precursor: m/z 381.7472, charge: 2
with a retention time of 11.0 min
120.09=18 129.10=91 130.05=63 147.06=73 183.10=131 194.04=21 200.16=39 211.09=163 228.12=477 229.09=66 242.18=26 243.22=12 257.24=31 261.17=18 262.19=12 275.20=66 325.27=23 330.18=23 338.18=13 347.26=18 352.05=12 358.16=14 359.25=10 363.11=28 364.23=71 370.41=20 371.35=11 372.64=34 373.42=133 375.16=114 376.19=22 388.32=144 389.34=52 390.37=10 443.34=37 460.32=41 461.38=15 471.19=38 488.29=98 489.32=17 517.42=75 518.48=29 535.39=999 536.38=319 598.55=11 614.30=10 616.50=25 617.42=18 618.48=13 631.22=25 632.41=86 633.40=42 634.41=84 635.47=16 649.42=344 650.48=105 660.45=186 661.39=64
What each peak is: 147.06 -> y1 +K | 388.32 -> y4 +GAL | 535.39 -> y5 +F | 634.41 -> y6 +V | 228.12 -> b2 +KV | 375.16 -> b3 +F | 129.10 -> y1-H2O | 242.18 -> y2-H2O | 211.09 -> b2-NH3 | 200.16 -> a2 | 376.19 -> b3+i | 389.34 -> y4+i | 536.38 -> y5+i | 635.47 -> y6+i
Candidate sequences:
1. KVFGALK, fairly high
Share of listed intensity explained: 55%
Precursor neutral mass: 761.480 Da
Termini: one end was not made by the enzyme

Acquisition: Sample: Rattus norvegicus. Recorded for this sample: strain: CHO; material: cells; genotype: stable expression of RNG140-GFP; treatment: anti-GFP immunoprecipitation; extract: immunoprecipitate, in-gel trypsin digest. Digestion protease: trypsin. Acquisition was done on LTQ Orbitrap Elite. The fragment scans are low resolution (about ±0.5 m/z).